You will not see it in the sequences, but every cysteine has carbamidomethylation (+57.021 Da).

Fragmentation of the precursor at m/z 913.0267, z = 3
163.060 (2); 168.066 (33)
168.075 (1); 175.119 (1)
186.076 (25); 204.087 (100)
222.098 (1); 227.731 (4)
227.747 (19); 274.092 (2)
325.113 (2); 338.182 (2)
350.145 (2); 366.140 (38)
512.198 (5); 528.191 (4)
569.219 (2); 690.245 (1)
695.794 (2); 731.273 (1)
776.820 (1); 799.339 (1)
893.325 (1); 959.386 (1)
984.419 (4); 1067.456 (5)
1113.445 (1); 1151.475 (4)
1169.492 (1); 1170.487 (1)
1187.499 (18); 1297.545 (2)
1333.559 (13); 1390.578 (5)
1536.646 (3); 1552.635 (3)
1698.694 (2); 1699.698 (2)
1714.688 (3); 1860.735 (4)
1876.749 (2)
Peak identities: oxonium HexNAc-2H2O at 168.066 | b2-H2O at 168.075 | y1 at 175.119 | oxonium HexNAc-H2O at 186.076 | oxonium HexNAc at 204.087 | y2 at 338.182 | oxonium HexHexNAc at 366.140 | oxonium HexHexNAcFuc at 512.198 | oxonium Hex2HexNAc at 528.191 | Y2²⁺ at 695.794 | Y3²⁺ at 776.820 | y6 at 799.339 | Y0 at 984.419 | Y1 at 1187.499 | Y1+Fuc at 1333.559 | Y2 at 1390.578 | Y2+Fuc at 1536.646 | Y3 at 1552.635 | Y4 at 1714.688 | Y5 at 1876.749
Assignment: NASNMEYR plus an N-glycan near 1753 Da; its composition is open, probability 90%

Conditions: The digest was prepared with trypsin. Acquired with HCD fragmentation.